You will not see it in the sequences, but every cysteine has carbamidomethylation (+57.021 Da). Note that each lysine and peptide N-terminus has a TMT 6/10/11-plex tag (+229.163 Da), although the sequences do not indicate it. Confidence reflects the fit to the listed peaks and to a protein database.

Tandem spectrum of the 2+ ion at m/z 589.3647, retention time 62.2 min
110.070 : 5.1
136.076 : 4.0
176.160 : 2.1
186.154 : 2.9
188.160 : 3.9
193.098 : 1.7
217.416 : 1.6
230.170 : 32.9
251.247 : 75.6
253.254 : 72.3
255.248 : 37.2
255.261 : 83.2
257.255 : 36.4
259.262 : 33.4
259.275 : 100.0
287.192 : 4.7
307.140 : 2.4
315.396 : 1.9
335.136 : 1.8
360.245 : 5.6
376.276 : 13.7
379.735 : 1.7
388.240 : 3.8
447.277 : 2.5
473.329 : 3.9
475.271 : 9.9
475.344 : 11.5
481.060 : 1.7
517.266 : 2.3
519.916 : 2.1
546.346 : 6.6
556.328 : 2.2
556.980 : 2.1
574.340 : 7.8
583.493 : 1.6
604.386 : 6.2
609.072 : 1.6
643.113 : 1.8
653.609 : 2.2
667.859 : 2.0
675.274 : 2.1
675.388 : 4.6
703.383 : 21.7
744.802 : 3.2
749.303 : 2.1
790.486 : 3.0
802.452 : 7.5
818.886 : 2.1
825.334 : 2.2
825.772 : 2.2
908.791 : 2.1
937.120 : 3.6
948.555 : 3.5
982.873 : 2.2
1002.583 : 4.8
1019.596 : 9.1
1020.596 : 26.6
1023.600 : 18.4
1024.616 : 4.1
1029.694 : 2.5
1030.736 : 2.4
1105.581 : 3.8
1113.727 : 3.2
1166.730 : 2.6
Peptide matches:
#1 GTSVEVK: probable
Chemical formula: C46[13C]8H94N10[15N]2O16
Monoisotopic mass: 1176.7120 Da
Precursor error: +2.4 ppm
Bond coverage: 6 of 6
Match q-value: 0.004
Taxon: Mytilus galloprovincialis
Residues whose order the peaks leave open: none
Ions assigned: intact tag at 230.170; b1 at 287.192; a2 at 360.245; y1 at 376.276; b2 at 388.240; a3 at 447.277; b3 at 475.271; y2 at 475.344; a4 at 546.346; b4-H2O at 556.328; b4 at 574.340; y3 at 604.386; a5 at 675.388; b5 at 703.383; y5 at 790.486; b6 at 802.452

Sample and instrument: Taxon: Mytilus galloprovincialis. The sample: run type: fraction series; material: hemocytes; tmt mix: 5 control and 5 Vibrio splendidus infected pools; fraction: high pH fraction 4. The digest was prepared with trypsin. Instrument | LTQ Orbitrap Elite.